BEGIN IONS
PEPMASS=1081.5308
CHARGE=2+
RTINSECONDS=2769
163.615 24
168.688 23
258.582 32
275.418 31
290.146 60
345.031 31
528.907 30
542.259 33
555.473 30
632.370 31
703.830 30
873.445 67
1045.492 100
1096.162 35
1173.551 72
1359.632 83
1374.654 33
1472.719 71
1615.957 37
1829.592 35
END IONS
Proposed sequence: GLNELYLWQGDVANLADDR
Estimated confidence: 90%
Modifications: none
Error: +1.4 ppm
Cleavages seen: 6 of 18
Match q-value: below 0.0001
Protein: Peptidase S41, subfamily S41A unassigned peptidases (Fjoh_0093, A5FNT1)
Measured neutral mass: 2161.047 Da
Peak annotations: 290.146 y2 | 873.445 y8 | 1045.492 y10 | 1173.551 y11 | 1359.632 y12 | 1472.719 y13

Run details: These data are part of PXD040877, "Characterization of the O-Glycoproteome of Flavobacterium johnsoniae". Organism of origin: Flavobacterium johnsoniae UW101. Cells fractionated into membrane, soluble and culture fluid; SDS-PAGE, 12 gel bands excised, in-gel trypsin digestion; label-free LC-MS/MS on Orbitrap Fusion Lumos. The sample: strain: UW101; extract: SDS-PAGE gel bands, trypsin digest. Proteins were cut into peptides with trypsin. The data come from Orbitrap Fusion Lumos.